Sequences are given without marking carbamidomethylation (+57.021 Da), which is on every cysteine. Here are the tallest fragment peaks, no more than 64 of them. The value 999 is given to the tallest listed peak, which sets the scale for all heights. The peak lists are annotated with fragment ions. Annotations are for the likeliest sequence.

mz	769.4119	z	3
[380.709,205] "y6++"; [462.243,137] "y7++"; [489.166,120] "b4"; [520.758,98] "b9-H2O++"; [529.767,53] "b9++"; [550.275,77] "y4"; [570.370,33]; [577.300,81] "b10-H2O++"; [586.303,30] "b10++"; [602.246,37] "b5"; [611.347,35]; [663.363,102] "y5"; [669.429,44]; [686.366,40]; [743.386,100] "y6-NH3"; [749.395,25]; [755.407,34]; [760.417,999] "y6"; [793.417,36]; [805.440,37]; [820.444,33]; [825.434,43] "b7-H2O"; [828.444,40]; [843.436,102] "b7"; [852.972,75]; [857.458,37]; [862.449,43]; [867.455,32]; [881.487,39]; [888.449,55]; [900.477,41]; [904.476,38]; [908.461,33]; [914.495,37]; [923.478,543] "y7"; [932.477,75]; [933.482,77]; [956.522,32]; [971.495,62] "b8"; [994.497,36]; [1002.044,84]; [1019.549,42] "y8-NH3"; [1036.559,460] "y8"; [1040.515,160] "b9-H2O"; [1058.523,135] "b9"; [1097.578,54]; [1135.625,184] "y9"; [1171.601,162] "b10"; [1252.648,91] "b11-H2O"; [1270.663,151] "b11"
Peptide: (+42.01)-MEEGLKIQSLVIYPIKSCR
Estimated confidence: 99%
Mods: acetylation on the N-terminus | Monoisotopic mass: 2305.2174 Da | Matched intensity: 78% | Backbone bonds with an ion: 11 of 18 | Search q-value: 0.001 | Measured neutral mass: 2305.214 Da | Order not fixed by the main ion series: M1-G4, K6-I7, K16-R19

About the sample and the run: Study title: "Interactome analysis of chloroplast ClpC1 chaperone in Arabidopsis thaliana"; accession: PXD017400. The sample was prepared from Arabidopsis thaliana. Recorded for this sample: material: rosette leaf, StrepTactin affinity eluate. Enzymatic digestion was performed using trypsin. Which instrument? Q Exactive.